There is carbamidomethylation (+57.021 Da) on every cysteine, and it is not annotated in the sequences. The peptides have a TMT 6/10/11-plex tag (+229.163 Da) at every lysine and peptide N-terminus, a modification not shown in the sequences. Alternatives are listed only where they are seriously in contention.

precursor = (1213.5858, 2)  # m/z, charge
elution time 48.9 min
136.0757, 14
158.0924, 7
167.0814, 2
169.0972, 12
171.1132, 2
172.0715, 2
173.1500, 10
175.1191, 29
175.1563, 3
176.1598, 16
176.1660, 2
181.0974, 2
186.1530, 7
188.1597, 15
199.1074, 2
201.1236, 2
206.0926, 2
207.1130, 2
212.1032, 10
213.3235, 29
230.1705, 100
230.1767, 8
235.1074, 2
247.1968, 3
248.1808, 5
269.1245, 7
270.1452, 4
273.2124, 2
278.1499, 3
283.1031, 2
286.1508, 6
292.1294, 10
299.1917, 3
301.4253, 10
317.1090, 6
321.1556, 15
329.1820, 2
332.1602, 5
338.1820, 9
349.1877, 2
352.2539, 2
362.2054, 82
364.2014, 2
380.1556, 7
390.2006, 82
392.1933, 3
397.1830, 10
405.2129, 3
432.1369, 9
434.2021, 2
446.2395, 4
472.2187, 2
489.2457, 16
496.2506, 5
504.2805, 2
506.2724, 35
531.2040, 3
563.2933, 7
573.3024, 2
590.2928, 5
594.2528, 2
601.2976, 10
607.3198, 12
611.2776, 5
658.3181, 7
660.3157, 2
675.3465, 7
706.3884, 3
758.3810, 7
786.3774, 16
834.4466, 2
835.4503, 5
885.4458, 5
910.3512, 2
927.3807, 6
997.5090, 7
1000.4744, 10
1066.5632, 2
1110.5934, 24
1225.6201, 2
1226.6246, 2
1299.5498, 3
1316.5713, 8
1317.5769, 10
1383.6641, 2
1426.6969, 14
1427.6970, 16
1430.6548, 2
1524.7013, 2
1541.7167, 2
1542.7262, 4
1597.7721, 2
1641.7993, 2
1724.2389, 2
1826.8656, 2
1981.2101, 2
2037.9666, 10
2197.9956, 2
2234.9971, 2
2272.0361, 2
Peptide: CPNGQVDSNDIYQVTPAYR
Confidence in the match: 0.99
Mods: only the fixed ones
Precursor mass error: +1.5 ppm
Matched intensity: 75%
Backbone bonds with an ion: 15 of 18
Source protein: Tubulointerstitial nephritis antigen-like (Tinagl1, Q99JR5)
Location: 326-344
Observed mass: 2425.157 Da
Fragment annotation:
175.1191	y1
338.1820	y2
506.2724	y4
607.3198	y5
706.3884	y6
834.4466	y7
997.5090	y8
1110.5934	y9
1225.6201	y10
1426.6969	y12
1541.7167	y13
390.2006	b1
601.2976	b3
658.3181	b4
786.3774	b5
885.4458	b6
1000.4744	b7
1316.5713	b10
158.0924	y1-NH3
321.1556	y2-NH3
392.1933	y3-NH3
489.2457	y4-NH3
590.2928	y5-NH3
1524.7013	y13-NH3
1299.5498	b10-NH3
362.2054	a1
573.3024	a3
758.3810	a5
169.0972	internal PA
171.1132	internal TP-CO
172.0715	internal NG
181.0974	internal TP-H2O
199.1074	internal TP
201.1236	internal VT
207.1130	internal AY-CO
212.1032	internal PN
235.1074	internal AY
269.1245	internal PNG
270.1452	internal TPA
292.1294	internal YQ
317.1090	internal DSN
329.1820	internal QVT
332.1602	internal PAY
397.1830	internal PNGQ
405.2129	internal IYQ
432.1369	internal DSND
496.2506	internal PNGQV
504.2805	internal IYQV
611.2776	internal PNGQVD
136.0757	immonium Y
230.1705	cleaved tag
1226.6246	y10 M+1
1317.5769	b10 M+1
1427.6970	y12 M+1

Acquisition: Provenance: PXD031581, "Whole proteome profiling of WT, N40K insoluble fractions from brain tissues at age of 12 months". The sample analysed here came from Mus musculus. Recorded for this sample: run type: fraction series; material: hippocampus; time: 12 months of age; extract: RIPA-insoluble fraction (8 M urea, 2% SDS); tmt mix: wild type and N40K transgenic; fraction: 32. Proteolytic enzyme: trypsin. Recorded with HCD fragmentation (instrument: Q Exactive HF).